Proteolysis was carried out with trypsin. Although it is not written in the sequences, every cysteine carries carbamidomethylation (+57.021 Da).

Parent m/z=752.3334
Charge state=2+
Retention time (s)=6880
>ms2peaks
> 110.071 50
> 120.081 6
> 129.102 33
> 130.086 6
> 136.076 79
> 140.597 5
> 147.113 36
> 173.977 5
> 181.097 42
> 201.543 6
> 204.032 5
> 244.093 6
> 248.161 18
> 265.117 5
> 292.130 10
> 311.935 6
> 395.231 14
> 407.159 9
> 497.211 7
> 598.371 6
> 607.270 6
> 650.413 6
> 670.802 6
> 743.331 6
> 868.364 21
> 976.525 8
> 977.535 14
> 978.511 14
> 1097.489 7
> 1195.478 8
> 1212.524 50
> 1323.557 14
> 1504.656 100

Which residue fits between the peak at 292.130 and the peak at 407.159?
Taking the difference yields 115.029, in agreement with aspartate (D), residue mass 115.027.

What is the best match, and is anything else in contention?
YQDTKNDEDFTK (very high)

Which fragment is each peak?
147.113 y1 | 248.161 y2 | 395.231 y3 | 868.364 y7 | 1097.489 y9 | 1212.524 y10 | 670.802 y11(2+) | 292.130 b2 | 407.159 b3 | 129.102 y1-H2O | 130.086 y1-NH3 | 1323.557 y11-NH3 | 743.331 p-H2O(2+) | 244.093 int. QD | 120.081 imm(F) | 136.076 imm(Y)

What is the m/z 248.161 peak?
m/z 248.161, ion y2, the last 2 residues (TK), charge 1+.

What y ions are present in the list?
y1, y2, y3, y7, y9, y10 and y11.

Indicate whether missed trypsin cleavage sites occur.
Cleavage was missed after K5, for a total of 1.

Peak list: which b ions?
b2 and b3.